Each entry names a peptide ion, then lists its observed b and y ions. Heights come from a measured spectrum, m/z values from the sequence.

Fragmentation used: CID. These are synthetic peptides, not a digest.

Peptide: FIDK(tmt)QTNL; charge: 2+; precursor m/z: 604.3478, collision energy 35
```text
246.145: 30 [y2]
261.160: 40 [b2]
347.193: 50 [y3]
367.226: 10 [b4(2+)]
376.187: 50 [b3]
416.758: 20 [y5(2+)]
431.255: 10 [b5(2+)]
474.272: 170 [y6(2+)]
475.251: 110 [y4]
481.779: 360 [b6(2+)]
530.814: 170 [y7(2+)]
538.801: 999 [b7(2+)]
733.445: 80 [b4]
832.509: 30 [y5]
861.503: 120 [b5]
947.536: 120 [y6]
962.551: 90 [b6]
```

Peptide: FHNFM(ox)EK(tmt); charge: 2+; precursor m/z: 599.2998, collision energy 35
```text
285.135: 709 [b2]
376.276: 200 [y1]
399.178: 210 [b3]
400.215: 50 [y4(2+)]
457.236: 40 [y5(2+)]
505.318: 200 [y2]
525.766: 410 [y6(2+)]
546.246: 230 [b4]
652.354: 230 [y3]
693.281: 70 [b5]
799.422: 330 [y4]
822.324: 100 [b6]
913.465: 999 [y5]
```

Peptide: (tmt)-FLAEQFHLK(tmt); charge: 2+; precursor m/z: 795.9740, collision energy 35
```text
376.276: 838 [y1]
377.239: 644 [b1]
489.360: 838 [y2]
490.323: 741 [b2]
551.798: 161 [b7(2+)]
561.360: 451 [b3]
608.340: 97 [b8(2+)]
626.419: 774 [y3]
690.402: 774 [b4]
773.487: 709 [y4]
818.461: 677 [b5]
901.546: 451 [y5]
965.529: 741 [b6]
1030.588: 483 [y6]
1101.625: 774 [y7]
1102.588: 999 [b7]
1214.709: 483 [y8]
1215.672: 644 [b8]
```

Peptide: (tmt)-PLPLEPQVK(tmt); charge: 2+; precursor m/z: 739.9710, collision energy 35
```text
327.223: 20 [b1]
350.731: 20 [y4(2+)]
376.276: 170 [y1]
440.307: 599 [b2]
475.344: 100 [y2]
520.321: 20 [y7(2+)]
537.360: 30 [b3]
603.403: 20 [y3]
650.444: 150 [b4]
700.456: 989 [y4]
779.486: 609 [b5]
829.498: 110 [y5]
876.539: 10 [b6]
942.582: 50 [y6]
1004.598: 80 [b7]
1039.635: 999 [y7]
1103.666: 100 [b8]
1152.719: 50 [y8]
```

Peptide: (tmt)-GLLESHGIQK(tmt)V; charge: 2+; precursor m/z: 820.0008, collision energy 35
```text
287.192: 78 [b1]
400.276: 182 [b2]
455.787: 26 [y6(2+)]
462.261: 13 [b7(2+)]
475.344: 182 [y2]
499.303: 26 [y7(2+)]
513.360: 221 [b3]
582.832: 26 [b9(2+)]
603.403: 234 [y3]
620.367: 26 [y9(2+)]
642.402: 519 [b4]
676.909: 39 [y10(2+)]
716.487: 104 [y4]
729.434: 298 [b5]
761.461: 999 [b10(2+)]
773.508: 532 [y5]
866.493: 208 [b6]
910.567: 260 [y6]
923.515: 130 [b7]
997.599: 441 [y7]
1036.599: 195 [b8]
1126.642: 208 [y8]
1164.657: 130 [b9]
1239.726: 117 [y9]
1352.810: 26 [y10]
```

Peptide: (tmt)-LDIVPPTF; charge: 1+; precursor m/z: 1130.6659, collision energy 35
```text
458.281: 330 [b2]
560.308: 749 [y5]
571.365: 999 [b3]
670.434: 10 [b4]
673.392: 40 [y6]
767.486: 10 [b5]
864.539: 10 [b6]
965.587: 430 [b7]
```

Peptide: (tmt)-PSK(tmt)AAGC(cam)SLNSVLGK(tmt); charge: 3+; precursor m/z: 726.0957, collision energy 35
```text
376.276: 272 [y1]
386.260: 109 [b3(2+)]
414.255: 18 [b2]
421.779: 109 [b4(2+)]
433.297: 672 [y2]
457.297: 127 [b5(2+)]
485.808: 54 [b6(2+)]
523.824: 18 [y8(2+)]
546.381: 981 [y3]
565.823: 200 [b7(2+)]
603.839: 36 [y9(2+)]
609.339: 400 [b8(2+)]
632.350: 54 [y10(2+)]
645.450: 309 [y4]
665.881: 636 [b9(2+)]
667.869: 91 [y11(2+)]
703.387: 200 [y12(2+)]
732.482: 218 [y5]
766.419: 999 [b11(2+)]
771.513: 73 [b3]
815.953: 908 [b12(2+)]
842.550: 91 [b4]
846.525: 327 [y6]
872.495: 472 [b13(2+)]
882.016: 36 [y13(2+)]
901.006: 236 [b14(2+)]
913.587: 54 [b5]
925.532: 73 [y14(2+)]
959.609: 54 [y7]
970.609: 73 [b6]
1046.641: 54 [y8]
1130.639: 18 [b7]
1263.693: 36 [y10]
1405.767: 18 [y12]
```

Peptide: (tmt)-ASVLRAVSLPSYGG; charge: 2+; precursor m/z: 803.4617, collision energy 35
```text
296.124: 70 [y3]
301.207: 60 [b1]
383.156: 30 [y4]
388.239: 50 [b2]
463.803: 50 [b7(2+)]
480.209: 629 [y5]
487.308: 70 [b3]
503.769: 20 [y10(2+)]
507.319: 120 [b8(2+)]
560.311: 10 [y11(2+)]
563.861: 230 [b9(2+)]
593.293: 80 [y6]
600.392: 70 [b4]
609.846: 30 [y12(2+)]
612.387: 190 [b10(2+)]
653.362: 10 [y13(2+)]
655.903: 679 [b11(2+)]
680.325: 30 [y7]
737.435: 619 [b12(2+)]
756.493: 130 [b5]
765.946: 729 [b13(2+)]
779.393: 50 [y8]
827.530: 40 [b6]
850.430: 90 [y9]
926.598: 190 [b7]
1006.532: 50 [y10]
1013.630: 160 [b8]
1119.616: 90 [y11]
1126.715: 999 [b9]
1218.684: 40 [y12]
1305.716: 140 [y13]
1310.799: 70 [b11]
```

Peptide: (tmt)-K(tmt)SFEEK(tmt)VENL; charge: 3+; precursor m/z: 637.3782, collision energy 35
```text
294.218: 200 [b1(2+)]
337.734: 200 [b2(2+)]
411.268: 333 [b3(2+)]
475.789: 999 [b4(2+)]
540.310: 732 [b5(2+)]
587.428: 533 [b1]
718.939: 466 [b6(2+)]
768.474: 466 [b7(2+)]
821.529: 266 [b3]
831.514: 400 [y5]
832.995: 666 [b8(2+)]
890.016: 200 [b9(2+)]
950.571: 67 [b4]
960.556: 333 [y6]
1079.614: 67 [b5]
1089.599: 133 [y7]
1323.699: 67 [y9]
```